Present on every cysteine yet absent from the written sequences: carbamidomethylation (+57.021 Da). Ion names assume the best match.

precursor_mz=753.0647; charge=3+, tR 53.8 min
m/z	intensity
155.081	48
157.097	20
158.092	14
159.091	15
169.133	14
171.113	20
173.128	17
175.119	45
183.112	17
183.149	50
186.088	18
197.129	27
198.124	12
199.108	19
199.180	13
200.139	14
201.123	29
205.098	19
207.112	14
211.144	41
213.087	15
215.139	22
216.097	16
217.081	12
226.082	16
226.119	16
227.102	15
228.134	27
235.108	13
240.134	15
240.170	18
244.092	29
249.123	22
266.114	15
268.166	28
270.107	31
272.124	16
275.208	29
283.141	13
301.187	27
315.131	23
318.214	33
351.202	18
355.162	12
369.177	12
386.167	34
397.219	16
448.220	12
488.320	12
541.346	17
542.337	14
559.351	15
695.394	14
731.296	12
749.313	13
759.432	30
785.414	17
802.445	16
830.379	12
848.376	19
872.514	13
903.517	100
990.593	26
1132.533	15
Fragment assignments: 318.214 -> y2 +K(carb)K, 488.320 -> y4 +AV, 559.351 -> y5 +A, 802.445 -> y7 +NE, 157.097 -> b2 +VG, 272.124 -> b3 +D, 749.313 -> b8, 848.376 -> b9 +V, 1132.533 -> b12 +VQG, 301.187 -> y2-NH3, 542.337 -> y5-NH3, 785.414 -> y7-NH3, 731.296 -> b8-H2O, 830.379 -> b9-H2O
Suggested sequence: VGDGFSEGVVQGPLINEAAVK(carb)K - 0.20; or VGDGFSEGVVQGPLINEAAVKK(carb) - 0.15; or other - 0.65
The doubt is over which residue is modified.
Observed mass: 2256.172 Da

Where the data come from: The enzyme used for digestion was trypsin. How were the ions fragmented? By HCD.